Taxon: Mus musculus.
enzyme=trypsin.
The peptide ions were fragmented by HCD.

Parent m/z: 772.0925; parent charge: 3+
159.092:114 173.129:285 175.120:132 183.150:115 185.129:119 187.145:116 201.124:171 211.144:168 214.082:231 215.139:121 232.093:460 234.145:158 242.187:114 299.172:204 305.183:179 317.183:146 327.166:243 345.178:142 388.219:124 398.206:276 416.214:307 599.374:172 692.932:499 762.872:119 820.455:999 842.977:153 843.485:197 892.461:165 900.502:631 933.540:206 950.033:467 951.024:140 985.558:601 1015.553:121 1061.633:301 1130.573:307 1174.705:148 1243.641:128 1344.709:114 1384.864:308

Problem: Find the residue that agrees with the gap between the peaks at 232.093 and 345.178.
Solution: A residue mass of 113.084, that of leucine or isoleucine (L/I), matches the observed gap of 113.085.

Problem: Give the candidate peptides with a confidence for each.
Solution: SGSLAVDNADPILKIPFASIASK (99%)

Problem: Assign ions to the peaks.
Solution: PI-CO internal = 183.150, LA internal = 185.129, y(4)-NH3²⁺ = 201.124, PI internal = 211.144, b(3)-H2O = 214.082, b(3) = 232.093, y(2) = 234.145, LK internal = 242.187, y(3) = 305.183, a(4) = 317.183, b(4)-H2O = 327.166, b(4) = 345.178, a(5) = 388.219, b(5)-H2O = 398.206, b(5) = 416.214, y(13)²⁺ = 692.932, y(8) = 820.455, y(16)²⁺ = 842.977, y(16)²⁺ M+1 = 843.485, y(17)²⁺ = 900.502, y(9) = 933.540, y(18)²⁺ = 950.033, y(19)²⁺ = 985.558, y(10) = 1061.633, y(13) = 1384.864

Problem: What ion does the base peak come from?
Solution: m/z 820.455 is labelled y(8), which refers to the last 8 residues (PFASIASK), charge 1+.

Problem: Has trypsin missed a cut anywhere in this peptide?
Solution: 1, located after K14.

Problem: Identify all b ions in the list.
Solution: b3, b4 and b5.